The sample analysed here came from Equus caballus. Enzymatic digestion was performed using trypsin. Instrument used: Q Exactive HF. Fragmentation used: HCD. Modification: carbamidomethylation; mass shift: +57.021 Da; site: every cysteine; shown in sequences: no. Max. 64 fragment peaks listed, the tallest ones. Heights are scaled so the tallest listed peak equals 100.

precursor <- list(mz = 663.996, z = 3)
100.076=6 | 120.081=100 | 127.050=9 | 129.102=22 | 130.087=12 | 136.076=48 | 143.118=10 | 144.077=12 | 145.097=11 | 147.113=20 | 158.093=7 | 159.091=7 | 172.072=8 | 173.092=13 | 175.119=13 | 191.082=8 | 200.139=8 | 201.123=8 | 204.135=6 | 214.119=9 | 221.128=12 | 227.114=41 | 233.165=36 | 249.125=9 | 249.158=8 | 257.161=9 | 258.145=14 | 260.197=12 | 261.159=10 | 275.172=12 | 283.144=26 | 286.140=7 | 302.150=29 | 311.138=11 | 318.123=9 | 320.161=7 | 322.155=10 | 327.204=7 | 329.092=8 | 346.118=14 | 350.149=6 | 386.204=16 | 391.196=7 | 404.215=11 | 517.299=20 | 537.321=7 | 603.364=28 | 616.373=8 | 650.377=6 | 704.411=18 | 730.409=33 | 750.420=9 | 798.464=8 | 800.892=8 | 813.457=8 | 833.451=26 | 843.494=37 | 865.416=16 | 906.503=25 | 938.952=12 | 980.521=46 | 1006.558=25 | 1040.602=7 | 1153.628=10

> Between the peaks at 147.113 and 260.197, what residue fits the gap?
Spacing 113.084 -> leucine or isoleucine (L/I), residue mass 113.084.

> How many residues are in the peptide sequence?
It contains 15 residues.

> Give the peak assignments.
y1 +K = 147.113, y2 +L = 260.197, y6 = 813.457, y12^2+ = 800.892, y13^2+ +E = 865.416, y14^2+ +F = 938.952, b2 +LF = 261.159, y1-18 = 129.102, y1-17 = 130.087, a2 = 233.165, internal YNL = 391.196, Imm-F = 120.081, Imm-Y = 136.076

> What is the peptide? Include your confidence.
LFECDRDQLYYNLLK
ID confidence: very high, 99%

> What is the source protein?
Leucine-rich PPR motif-containing protein, mitochondrial (LRPPRC, F6YN63), residues 935 to 949.

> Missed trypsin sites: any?
The number of missed sites is 1: after R6.

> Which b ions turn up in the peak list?
b2.